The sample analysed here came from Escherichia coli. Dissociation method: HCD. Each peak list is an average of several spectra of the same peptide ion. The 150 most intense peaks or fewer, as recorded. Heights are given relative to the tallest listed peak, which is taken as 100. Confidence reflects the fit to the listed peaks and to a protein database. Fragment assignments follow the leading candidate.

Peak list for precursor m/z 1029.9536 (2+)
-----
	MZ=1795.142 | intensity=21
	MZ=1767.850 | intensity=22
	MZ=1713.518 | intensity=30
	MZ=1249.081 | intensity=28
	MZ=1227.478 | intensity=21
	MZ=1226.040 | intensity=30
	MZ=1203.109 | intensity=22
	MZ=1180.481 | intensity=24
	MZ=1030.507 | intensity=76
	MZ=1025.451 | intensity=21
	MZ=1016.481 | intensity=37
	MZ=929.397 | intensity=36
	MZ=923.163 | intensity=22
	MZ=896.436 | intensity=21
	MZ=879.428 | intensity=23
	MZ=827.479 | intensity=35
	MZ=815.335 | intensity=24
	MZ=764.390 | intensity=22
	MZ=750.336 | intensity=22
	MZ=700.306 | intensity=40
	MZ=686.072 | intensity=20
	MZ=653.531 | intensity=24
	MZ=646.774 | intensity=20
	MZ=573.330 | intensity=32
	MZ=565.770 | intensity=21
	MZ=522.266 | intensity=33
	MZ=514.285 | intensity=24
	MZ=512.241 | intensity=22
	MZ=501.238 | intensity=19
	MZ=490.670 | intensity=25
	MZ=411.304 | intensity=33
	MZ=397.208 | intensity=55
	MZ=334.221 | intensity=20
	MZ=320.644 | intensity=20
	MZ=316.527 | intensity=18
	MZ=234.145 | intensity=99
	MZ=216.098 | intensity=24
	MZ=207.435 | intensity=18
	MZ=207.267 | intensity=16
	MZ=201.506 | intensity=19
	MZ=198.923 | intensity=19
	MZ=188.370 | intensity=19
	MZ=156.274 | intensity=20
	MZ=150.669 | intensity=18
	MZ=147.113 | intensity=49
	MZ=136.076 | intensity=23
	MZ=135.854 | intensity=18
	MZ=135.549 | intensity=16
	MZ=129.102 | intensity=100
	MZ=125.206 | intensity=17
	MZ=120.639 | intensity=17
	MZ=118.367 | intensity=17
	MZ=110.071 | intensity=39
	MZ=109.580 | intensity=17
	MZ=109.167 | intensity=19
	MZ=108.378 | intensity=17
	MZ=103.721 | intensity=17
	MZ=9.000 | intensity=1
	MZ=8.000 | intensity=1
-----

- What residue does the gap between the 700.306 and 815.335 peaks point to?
  The match is asparagine (N) with deamidation: gap 115.029, residue mass 115.027.

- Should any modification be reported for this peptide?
  Yes, this peptide has deamidation on N12.

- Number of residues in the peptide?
  18 residues.

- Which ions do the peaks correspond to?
  110.071 immonium H | 129.102 y1-18 | 136.076 immonium Y | 147.113 y1 | 234.145 y2 | 397.208 y3 | 512.241 y4 | 565.770 b10^2 | 700.306 y6 | 764.390 b7 | 815.335 y7 | 879.428 b8 | 929.397 y8 | 1016.481 b9 | 1025.451 y9-18 | 1180.481 y10

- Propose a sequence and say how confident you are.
  KGNTSLYDHNNN(deam)TSDYSK [95%]